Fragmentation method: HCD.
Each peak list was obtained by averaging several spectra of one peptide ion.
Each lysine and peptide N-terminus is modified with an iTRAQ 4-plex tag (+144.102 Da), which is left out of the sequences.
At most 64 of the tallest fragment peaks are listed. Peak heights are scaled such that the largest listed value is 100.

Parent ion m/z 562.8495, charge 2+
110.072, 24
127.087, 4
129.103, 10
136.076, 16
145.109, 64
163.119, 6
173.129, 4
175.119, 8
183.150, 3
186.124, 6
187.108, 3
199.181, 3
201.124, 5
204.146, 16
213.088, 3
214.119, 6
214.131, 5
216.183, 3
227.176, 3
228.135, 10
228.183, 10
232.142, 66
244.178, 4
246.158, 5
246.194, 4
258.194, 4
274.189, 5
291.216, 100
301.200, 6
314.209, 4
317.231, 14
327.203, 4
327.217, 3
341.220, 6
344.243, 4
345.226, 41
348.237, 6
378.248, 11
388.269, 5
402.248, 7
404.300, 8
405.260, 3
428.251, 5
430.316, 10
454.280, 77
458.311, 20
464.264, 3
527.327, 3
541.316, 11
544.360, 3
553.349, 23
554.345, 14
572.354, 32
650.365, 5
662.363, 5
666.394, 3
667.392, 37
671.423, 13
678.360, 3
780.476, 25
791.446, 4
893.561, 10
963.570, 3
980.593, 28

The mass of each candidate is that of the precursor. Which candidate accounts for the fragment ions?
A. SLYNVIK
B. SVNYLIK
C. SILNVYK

C; SILNVYK.

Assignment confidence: 99%
Peak assignments: 291.22 y1, 454.28 y2, 232.14 b1, 145.11 tag ion, 345.23 b2, 667.39 y4, 572.35 b4, 780.48 y5, 553.35 y3, 458.31 b3, 204.15 a1, 136.08 imm. Y, 554.35 y3 iso1, 317.23 a2, 671.42 b5, 228.14 LN internal, 430.32 a3, 893.56 y6, 186.12 NV-CO internal, 214.12 NV internal, 341.22 ILN internal, 650.37 y4-NH3, 274.19 y1-NH3, 327.20 LNV internal, 227.18 IL internal, 327.22 b2-H2O, 544.36 a4, 199.18 IL-CO internal